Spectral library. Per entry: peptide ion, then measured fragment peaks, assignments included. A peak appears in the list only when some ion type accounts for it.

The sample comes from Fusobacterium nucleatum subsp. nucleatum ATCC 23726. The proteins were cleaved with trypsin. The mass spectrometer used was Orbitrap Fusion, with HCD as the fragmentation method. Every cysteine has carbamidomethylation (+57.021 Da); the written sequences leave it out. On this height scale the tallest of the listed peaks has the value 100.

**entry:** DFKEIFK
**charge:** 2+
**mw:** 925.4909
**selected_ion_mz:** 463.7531
Peak m/z|Abund %|assignment
101.107|3.3|immonium K
102.055|2.5|immonium E
120.081|78.1|immonium F
129.102|100.0|y1-H2O
130.086|32.1|y1-NH3
147.113|47.4|y1
215.139|6.7|internal EI-CO
233.165|3.1|internal IF-CO
235.108|67.0|a2
240.135|6.7|internal KE-H2O
243.135|7.4|internal EI
258.147|4.6|internal KE
261.159|2.6|internal IF
263.103|3.1|b2
276.171|17.9|y2-H2O
294.182|68.5|y2
324.192|6.1|y5-NH3²⁺
332.706|5.1|y5²⁺
353.218|4.0|internal KEI-H2O
371.230|10.9|internal KEI
387.203|2.9|internal FKE-H2O
391.199|5.7|b3
405.214|7.8|internal FKE
406.238|15.8|y6²⁺
407.263|14.8|y3
502.233|11.0|b4-H2O
518.298|17.5|y4-H2O
520.243|20.2|b4
536.309|28.3|y4
605.330|2.5|a5
615.312|2.7|b5-H2O
633.325|7.0|b5
646.394|2.8|y5-H2O
647.382|3.7|y5-NH3
664.403|32.1|y5
Confidence in the match: 99%

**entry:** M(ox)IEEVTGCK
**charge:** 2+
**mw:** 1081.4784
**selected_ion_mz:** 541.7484
Peak m/z|Abund %|assignment
129.102|75.4|y1-H2O
130.086|24.3|y1-NH3
147.112|54.3|y1
233.132|100.0|a2
261.132|10.6|b2
307.148|19.4|y2
364.167|26.4|y3
465.217|53.0|y4
509.752|19.2|precursor-CH4SO²⁺
564.289|25.3|y5
693.322|26.3|y6
822.369|62.5|y7
Confidence in the match: 99%

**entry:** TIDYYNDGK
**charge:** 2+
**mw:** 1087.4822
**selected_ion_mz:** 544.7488
Peak m/z|Abund %|assignment
129.102|6.5|y1-H2O
130.086|1.3|y1-NH3
136.076|9.1|immonium Y
147.113|2.8|y1
186.124|1.2|y2-H2O
187.144|100.0|a2
204.135|10.0|y2
215.140|10.0|b2
229.119|1.6|internal ID
230.076|1.1|internal ND
251.103|5.2|internal DY-CO
278.113|2.0|internal YN
279.100|5.2|internal DY
299.140|1.5|internal YY-CO
301.148|1.4|y3-H2O
319.162|9.4|y3
327.132|1.5|internal YY
330.167|4.0|b3
393.143|4.4|internal YND
415.196|1.7|y4-H2O
416.181|4.2|y4-NH3
433.206|13.0|y4
442.165|2.0|internal DYY
556.205|1.5|internal DYYN
578.260|1.7|y5-H2O
579.240|4.1|y5-NH3
596.270|11.9|y5
742.305|1.3|y6-NH3
759.334|10.0|y6
856.355|2.1|y7-H2O
857.337|3.0|y7-NH3
874.359|27.9|y7
Confidence in the match: 99%

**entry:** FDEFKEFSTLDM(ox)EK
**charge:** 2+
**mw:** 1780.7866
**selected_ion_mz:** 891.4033
Peak m/z|Abund %|assignment
147.113|15.8|y1
235.109|28.0|a2
245.079|21.2|internal DE
258.147|17.8|y2-H2O
263.105|92.4|b2
359.196|27.1|y3-CH4SO
364.153|11.5|a3
374.136|6.8|b3-H2O
392.148|100.0|b3
423.195|28.0|y3
474.224|22.7|y4-CH4SO
511.224|11.7|a4
521.208|5.9|b4-H2O
534.261|7.2|internal EFKE
538.224|24.6|y4
539.220|20.2|b4
587.307|11.9|y5-CH4SO
590.303|6.1|y10-CH4SO²⁺
622.302|10.2|y10²⁺
651.306|11.8|y5
667.314|5.3|b5
688.358|16.8|y6-CH4SO
752.355|15.8|y6
768.359|4.7|a6
775.388|32.0|y7-CH4SO
778.348|15.0|b6-H2O
796.357|29.3|b6
839.388|27.1|y7
859.409|18.9|precursor-CH4SO²⁺
922.457|46.8|y8-CH4SO
943.422|9.7|b7
986.457|33.6|y8
1051.500|57.9|y9-CH4SO
1097.493|14.4|y9-H2O
1115.498|38.1|y9
1179.594|27.3|y10-CH4SO
1243.587|15.8|y10
1326.659|8.8|y11-CH4SO
1359.609|4.9|b11
Confidence in the match: 99%

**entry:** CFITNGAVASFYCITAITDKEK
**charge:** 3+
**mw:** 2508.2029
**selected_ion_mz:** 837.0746
Peak m/z|Abund %|assignment
228.134|37.7|internal GAV
280.112|100.0|a2
308.107|52.1|b2
342.179|21.0|internal NGAV
404.255|11.2|y3
421.195|19.3|b3
474.222|7.0|internal TDKE
501.261|7.9|y4-H2O
519.283|13.8|y4
620.326|22.6|y5
733.398|14.0|y6
804.445|14.7|y7
905.497|24.4|y8
1018.559|12.4|y9
1178.612|21.3|y10
1341.657|24.3|y11
1488.770|9.7|y12
1575.747|18.4|y13
1646.841|12.9|y14
Confidence in the match: 99%